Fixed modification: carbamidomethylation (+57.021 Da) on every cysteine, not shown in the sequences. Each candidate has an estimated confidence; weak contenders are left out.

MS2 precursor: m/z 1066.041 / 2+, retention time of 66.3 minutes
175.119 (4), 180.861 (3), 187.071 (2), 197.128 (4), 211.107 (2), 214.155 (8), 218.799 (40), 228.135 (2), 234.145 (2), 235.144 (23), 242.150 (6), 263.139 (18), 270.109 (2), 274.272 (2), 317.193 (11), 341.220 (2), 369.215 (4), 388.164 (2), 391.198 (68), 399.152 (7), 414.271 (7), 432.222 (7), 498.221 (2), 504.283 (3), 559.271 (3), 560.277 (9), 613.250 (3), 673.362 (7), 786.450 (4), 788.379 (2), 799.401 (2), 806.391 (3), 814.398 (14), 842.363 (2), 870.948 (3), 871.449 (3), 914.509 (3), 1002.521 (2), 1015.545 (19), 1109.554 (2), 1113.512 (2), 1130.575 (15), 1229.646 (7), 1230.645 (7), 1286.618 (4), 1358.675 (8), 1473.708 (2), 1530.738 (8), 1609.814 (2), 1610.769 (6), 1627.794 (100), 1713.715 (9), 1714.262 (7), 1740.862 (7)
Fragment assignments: y1 175.119, int DA 187.071, int QL-CO 214.155, int VQ 228.135, a2 235.144, int QL 242.150, b2 263.139, int PGD 270.109, y3 317.193, int VQL 341.220, b3 391.198, int PGDE 399.152, y4 432.222, int PGDEV 498.221, b4 504.283, y5 560.277, int PGDEVD 613.250, y6 673.362, y7 786.450, y15++ 814.398, y16++ 870.948, y16++ isotope 871.449, y8 914.509, y9 1015.545, y10 1130.575, y11 1229.646, y11 isotope 1230.645, y12 1358.675, y13 1473.708, y14 1530.738, y15-NH3 1610.769, y15 1627.794, y16 1740.862
Leading candidate: YVQLPGDEVDTQLLQDAAR
ID confidence: 99%
Also possible: nothing close
Modifications: none; Elemental formula: C92H147N25O33; Matched intensity: 79%; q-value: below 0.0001; From protein: U6 snRNA-associated Sm-like protein LSm2 (Dmel\CG10418, Q9VTW6); Order not fixed by the main ion series: Y1-V2

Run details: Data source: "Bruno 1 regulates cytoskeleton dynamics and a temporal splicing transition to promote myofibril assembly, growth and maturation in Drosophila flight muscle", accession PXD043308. The sample was obtained from Drosophila melanogaster. Conditions of this sample: material: flight muscle. The digestion used trypsin. Mass spectrometer: Q Exactive HF. Fragmentation method: HCD.